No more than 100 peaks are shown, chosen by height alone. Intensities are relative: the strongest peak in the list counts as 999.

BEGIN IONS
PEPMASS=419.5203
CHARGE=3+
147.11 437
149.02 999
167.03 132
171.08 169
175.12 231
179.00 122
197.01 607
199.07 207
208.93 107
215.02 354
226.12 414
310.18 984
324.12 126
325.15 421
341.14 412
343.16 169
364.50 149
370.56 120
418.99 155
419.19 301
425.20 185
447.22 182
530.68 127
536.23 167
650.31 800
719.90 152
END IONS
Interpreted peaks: 147.11: y_1+ +K | 310.18: y_2+ +Y | 425.20: y_3+ +D | 650.31: y_5+ +PQ | 447.22: y_7++ +DK | 536.23: y_4-NH3+ | 171.08: b_2-CH4SO+ | 341.14: int(PQD)
Assignment: M(ox)SEDKPQDYK - 0.99
Modified residues: oxidation on M1
Molecular formula: C52H81N13O21S
Error: +0.0 ppm
Matched intensity: 41%
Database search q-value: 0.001
Species: Homo sapiens
Observed mass: 1255.539 Da
Order taken from the database: M1-E3, D4-K5, P6-Q7

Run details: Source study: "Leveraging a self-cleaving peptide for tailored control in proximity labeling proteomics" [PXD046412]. The sample is from Homo sapiens. Recorded for this sample: material: cells; extract: streptavidin pull-down of biotinylated proteins. The proteins underwent trypsin digestion. Instrument used: Q Exactive HF. Fragments with a clear isotope pattern were recalculated as singly charged ions.